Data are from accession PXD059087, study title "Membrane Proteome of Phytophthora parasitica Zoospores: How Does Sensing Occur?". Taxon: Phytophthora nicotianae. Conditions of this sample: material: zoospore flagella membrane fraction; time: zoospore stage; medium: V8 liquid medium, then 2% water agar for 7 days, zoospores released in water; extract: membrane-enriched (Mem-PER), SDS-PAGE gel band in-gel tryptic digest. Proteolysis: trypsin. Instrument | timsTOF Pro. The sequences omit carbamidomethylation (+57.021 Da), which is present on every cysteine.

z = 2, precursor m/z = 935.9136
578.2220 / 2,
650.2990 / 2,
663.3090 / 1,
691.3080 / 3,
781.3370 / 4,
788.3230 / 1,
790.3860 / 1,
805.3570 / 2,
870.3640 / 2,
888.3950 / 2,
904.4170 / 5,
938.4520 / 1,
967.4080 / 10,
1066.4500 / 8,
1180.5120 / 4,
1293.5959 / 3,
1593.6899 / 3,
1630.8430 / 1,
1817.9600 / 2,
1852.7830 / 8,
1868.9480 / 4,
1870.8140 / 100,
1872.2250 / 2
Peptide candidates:
#1 YNDGQLNVGEMSCIDR, 90%
Elemental formula: C75H119N23O29S2
Share of listed intensity explained: 82%
Bond coverage: 7 of 15
Protein's organism: Phytophthora nicotianae
Precursor neutral mass: 1869.813 Da
Order not fixed by the main ion series: Y1-N2, D3-Q5, G9-E10, S12-R16
Fragment annotation: 578.2220 b5, 650.2990 y5, 663.3090 a6, 691.3080 b6, 781.3370 y6, 788.3230 b7-NH3, 805.3570 b7, 904.4170 b8, 967.4080 y8, 1180.5120 y10, 1293.5959 y11, 1593.6899 y14, 1870.8140 precursor